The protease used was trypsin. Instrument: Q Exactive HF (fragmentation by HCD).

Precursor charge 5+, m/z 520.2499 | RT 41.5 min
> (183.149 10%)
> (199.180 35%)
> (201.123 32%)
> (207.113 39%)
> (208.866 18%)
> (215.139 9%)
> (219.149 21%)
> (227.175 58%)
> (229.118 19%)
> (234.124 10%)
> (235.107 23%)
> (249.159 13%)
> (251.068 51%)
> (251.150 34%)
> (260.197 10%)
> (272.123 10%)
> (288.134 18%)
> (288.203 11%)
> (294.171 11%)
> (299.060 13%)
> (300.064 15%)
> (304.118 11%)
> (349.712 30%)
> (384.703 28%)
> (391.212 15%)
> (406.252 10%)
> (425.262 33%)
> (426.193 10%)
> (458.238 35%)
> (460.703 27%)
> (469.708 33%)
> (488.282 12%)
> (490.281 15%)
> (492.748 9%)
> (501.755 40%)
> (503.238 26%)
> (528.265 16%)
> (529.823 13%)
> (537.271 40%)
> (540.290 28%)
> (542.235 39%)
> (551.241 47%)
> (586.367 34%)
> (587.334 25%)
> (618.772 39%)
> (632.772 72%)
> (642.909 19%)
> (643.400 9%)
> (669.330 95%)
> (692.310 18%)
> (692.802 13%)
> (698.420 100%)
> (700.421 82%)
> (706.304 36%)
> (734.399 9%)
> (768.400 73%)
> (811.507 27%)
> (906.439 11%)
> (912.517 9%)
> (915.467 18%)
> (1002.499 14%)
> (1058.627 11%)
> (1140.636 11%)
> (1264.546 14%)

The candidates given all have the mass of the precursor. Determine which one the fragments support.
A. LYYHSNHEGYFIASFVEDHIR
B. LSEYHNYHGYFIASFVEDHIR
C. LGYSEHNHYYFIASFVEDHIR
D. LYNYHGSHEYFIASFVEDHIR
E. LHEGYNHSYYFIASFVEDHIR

E = LHEGYNHSYYFIASFVEDHIR. Matching b and y ions: 15 for A, 16 for B, 16 for C, 15 for D and 18 for E.

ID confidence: 0.99
Fragment assignments: y2 = 288.203, y3 = 425.262, y4 = 540.290, y5 = 669.330, y6 = 768.400, y6^2 = 384.703, y7 = 915.467, y7^2 = 458.238, y8 = 1002.499, y8^2 = 501.755, y9^2 = 537.271, b2 = 251.150, b7^2 = 426.193, b8^2 = 469.708, b9^2 = 551.241, b10 = 1264.546, b10^2 = 632.772, b11^2 = 706.304, y8-H2O^2 = 492.748, y9-H2O^2 = 528.265, b8-H2O^2 = 460.703, b9-H2O^2 = 542.235, internal-VE-CO = 201.123, internal-SF-CO = 207.113, internal-VE = 229.118, internal-SF = 235.107